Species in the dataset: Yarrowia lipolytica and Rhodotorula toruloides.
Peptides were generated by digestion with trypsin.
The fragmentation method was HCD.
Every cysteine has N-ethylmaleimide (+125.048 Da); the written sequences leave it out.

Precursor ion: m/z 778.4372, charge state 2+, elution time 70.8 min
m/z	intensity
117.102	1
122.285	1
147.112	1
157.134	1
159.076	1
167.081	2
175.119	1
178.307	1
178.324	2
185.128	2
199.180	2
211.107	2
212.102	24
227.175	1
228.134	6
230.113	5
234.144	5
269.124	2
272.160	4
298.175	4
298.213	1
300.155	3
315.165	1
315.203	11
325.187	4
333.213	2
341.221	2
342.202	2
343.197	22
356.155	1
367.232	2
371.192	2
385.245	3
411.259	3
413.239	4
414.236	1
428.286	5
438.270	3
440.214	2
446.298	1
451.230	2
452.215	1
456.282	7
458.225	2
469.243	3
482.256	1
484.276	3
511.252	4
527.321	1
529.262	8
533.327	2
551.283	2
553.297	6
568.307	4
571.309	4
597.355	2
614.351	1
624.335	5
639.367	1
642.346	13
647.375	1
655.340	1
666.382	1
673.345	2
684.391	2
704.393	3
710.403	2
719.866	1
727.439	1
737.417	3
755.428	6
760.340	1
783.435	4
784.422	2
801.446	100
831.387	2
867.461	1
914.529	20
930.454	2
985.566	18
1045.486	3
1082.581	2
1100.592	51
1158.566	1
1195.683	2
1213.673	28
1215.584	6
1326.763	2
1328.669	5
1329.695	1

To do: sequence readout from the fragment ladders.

Charge 2+ and m/z 778.4372 put the neutral mass of the precursor at 1554.860 Da.

y series read C-terminus first; origin at water plus a proton (19.018):
y1 147.112: +128.094 = K
y2 234.144: +87.032 = S
y3 333.213: +99.069 = V
y4 446.298: +113.085 = L/I
y5 533.327: +87.029 = S
y6 647.375: +114.048 = N
y7 704.393: +57.018 = G
y8 801.446: +97.053 = P
y9 914.529: +113.083 = L/I
y10 985.566: +71.037 = A
y11 1100.592: +115.026 = D
y12 1213.673: +113.081 = L/I
y13 1326.763: +113.090 = L/I
Final y -> MH+: 229.10 = possibly Q + T (order not shown)

b ladder, starting at 1.007 for a proton, read from the N-terminus:
b2 159.076: +158.069 = possibly A + S, or G + T (order not shown)
b3 230.113: +71.037 = A
b4 343.197: +113.084 = L/I
b5 456.282: +113.085 = L/I
b6 571.309: +115.027 = D
b7 642.346: +71.037 = A
b8 755.428: +113.082 = L/I

Combined: <gap 158.069>ALLDALPGNSLVSK. These steps give only the mass of each gap. L = Leu or Ile.

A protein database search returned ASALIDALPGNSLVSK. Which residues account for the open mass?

Gap 158.069 -> AS (158.069)
Total: 1554.862 Da calculated, 1554.860 Da from the precursor.

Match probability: 0.99
Annotated peaks: y1 at 147.112, internal AL-CO at 157.134, b2 at 159.076, internal AL at 185.128, internal LI-CO at 199.180, b3-H2O at 212.102, internal LI at 227.175, b3 at 230.113, y2 at 234.144, internal PGN at 269.124, internal SAL at 272.160, internal ALI at 298.213, internal IDA at 300.155, internal NSL at 315.165, y3-H2O at 315.203, b4-H2O at 325.187, y3 at 333.213, internal LID at 342.202, b4 at 343.197, internal PGNS at 356.155, internal SALI at 385.245, internal ALID at 413.239, internal NSLV at 414.236, y4-H2O at 428.286, b5-H2O at 438.270, y4 at 446.298, b5 at 456.282, internal PGNSL at 469.243, y5 at 533.327, b6-H2O at 553.297, internal PGNSLV at 568.307, b6 at 571.309, a7 at 614.351, b7-H2O at 624.335, b7 at 642.346, y6 at 647.375, y7 at 704.393, a8 at 727.439, b8-H2O at 737.417, b8 at 755.428, y8-H2O at 783.435, y8-NH3 at 784.422, y8 at 801.446, y9 at 914.529, y10 at 985.566, y11-H2O at 1082.581, y11 at 1100.592, y12 at 1213.673, y13 at 1326.763
Likely co-fragmented peptide: VQIGLDVASSEFYK/2 at m/z 778.40, with b2 at 228.134, b3 at 341.221, y7 at 831.387, y8 at 930.454, y9 at 1045.486, y10 at 1158.566, y11 at 1215.584, y12 at 1328.669